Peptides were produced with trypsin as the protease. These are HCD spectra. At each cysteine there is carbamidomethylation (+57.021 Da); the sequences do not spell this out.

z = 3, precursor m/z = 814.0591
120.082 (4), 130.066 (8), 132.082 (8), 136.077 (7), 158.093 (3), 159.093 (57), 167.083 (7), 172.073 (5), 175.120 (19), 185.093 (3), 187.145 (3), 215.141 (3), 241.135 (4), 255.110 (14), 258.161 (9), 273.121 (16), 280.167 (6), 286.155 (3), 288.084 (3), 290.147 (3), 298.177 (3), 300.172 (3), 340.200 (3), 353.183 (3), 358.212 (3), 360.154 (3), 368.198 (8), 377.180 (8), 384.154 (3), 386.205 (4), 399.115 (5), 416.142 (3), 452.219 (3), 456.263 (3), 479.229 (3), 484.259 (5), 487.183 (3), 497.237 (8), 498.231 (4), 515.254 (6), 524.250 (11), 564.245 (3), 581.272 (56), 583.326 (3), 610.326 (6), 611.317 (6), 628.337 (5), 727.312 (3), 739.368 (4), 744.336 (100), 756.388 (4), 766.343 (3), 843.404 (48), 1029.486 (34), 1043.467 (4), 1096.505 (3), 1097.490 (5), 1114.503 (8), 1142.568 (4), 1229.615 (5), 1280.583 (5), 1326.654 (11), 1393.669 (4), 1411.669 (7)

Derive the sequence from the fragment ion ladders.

Precursor m/z 814.0591, charge 3+, neutral mass 2439.155 Da.

Here is the y series, read from the C-terminus and starting from water plus a proton (19.018):
y1 175.120: +156.102 = R
y2 290.147: +115.027 = D
y3 377.180: +87.033 = S
y4 524.250: +147.070 = F
y5 581.272: +57.022 = G
y6 744.336: +163.064 = Y
y7 843.404: +99.068 = V
y8 1029.486: +186.082 = W
y9 1142.568: +113.082 = L/I
y10 1229.615: +87.047 = S
y11 1326.654: +97.039 = P
Last y -> MH+ (whole peptide): 1113.51 = residues not identified by this step

The b-ion series, read from the N-terminus, with a start of 1.007 (one proton):
b2 172.073: +171.066 = a gap that could be G + N
b3 273.121: +101.048 = T
b4 386.205: +113.084 = L/I
b5 515.254: +129.049 = E
b6 628.337: +113.083 = L/I
b7 756.388: +128.051 = Q
b? 1043.467: +287.079 = residues not identified by this step
b? 1114.503: +71.036 = A
b? 1411.669: +297.166 = residues not identified by this step

That gives [171.066 Da]TLELQ[287.079 Da]APSLWVYGFSDR; these steps do not settle the rest. Read L as L or I.

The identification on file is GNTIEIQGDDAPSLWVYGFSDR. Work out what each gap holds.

171.066: GN, 171.064 by calculation
287.079: GDD, 287.075 by calculation
Its calculated mass is 2439.134 Da, and the precursor gives 2439.155.

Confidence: 99%
Fragment ions: 175.120 -> y1; 290.147 -> y2; 377.180 -> y3; 524.250 -> y4; 581.272 -> y5; 744.336 -> y6; 843.404 -> y7; 1029.486 -> y8; 1142.568 -> y9; 1229.615 -> y10; 1326.654 -> y11; 172.073 -> b2; 273.121 -> b3; 386.205 -> b4; 515.254 -> b5; 628.337 -> b6; 756.388 -> b7; 1043.467 -> b10; 1114.503 -> b11; 1411.669 -> b14; 158.093 -> y1-NH3; 360.154 -> y3-NH3; 564.245 -> y5-NH3; 727.312 -> y6-NH3; 255.110 -> b3-H2O; 368.198 -> b4-H2O; 497.237 -> b5-H2O; 610.326 -> b6-H2O; 739.368 -> b7-NH3; 1096.505 -> b11-H2O; 1097.490 -> b11-NH3; 1280.583 -> b13-H2O; 1393.669 -> b14-H2O; 358.212 -> a4; 167.083 -> internal PS-H2O; 185.093 -> internal PS; 187.145 -> internal TI-CO; 215.141 -> internal TI; 258.161 -> internal WV-CO; 280.167 -> internal PSL-H2O; 286.155 -> internal WV; 288.084 -> internal GDD; 298.177 -> internal PSL; 300.172 -> internal LW; 416.142 -> internal QGDD; 484.259 -> internal PSLW; 583.326 -> internal PSLWV; 120.082 -> imm F; 136.077 -> imm Y; 159.093 -> imm W